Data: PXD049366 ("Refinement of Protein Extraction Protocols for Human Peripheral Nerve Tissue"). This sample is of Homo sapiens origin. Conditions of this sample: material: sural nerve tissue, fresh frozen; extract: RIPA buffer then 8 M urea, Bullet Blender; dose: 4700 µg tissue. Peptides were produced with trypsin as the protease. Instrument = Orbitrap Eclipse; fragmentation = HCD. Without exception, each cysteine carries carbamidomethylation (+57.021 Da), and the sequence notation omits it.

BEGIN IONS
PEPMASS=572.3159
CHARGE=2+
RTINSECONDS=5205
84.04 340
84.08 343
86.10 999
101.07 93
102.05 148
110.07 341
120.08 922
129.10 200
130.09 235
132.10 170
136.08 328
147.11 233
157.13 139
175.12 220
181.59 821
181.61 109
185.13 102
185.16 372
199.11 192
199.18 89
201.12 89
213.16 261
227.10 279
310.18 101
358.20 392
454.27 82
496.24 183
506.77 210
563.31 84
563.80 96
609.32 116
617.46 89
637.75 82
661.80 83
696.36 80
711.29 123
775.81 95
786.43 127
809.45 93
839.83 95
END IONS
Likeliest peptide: IVASTLSNPEL
P(correct): 0.50
Observed mass: 1142.617 Da
Peaks accounted for: imm. E-H2O at 84.04 | imm. L/I at 86.10 | imm. E at 102.05 | y1 at 132.10 | a2 at 185.16 | b2 at 213.16 | y3 at 358.20 | b5-H2O at 454.27 | p-H2O^2 at 563.31 | p-NH3^2 at 563.80 | b8 at 786.43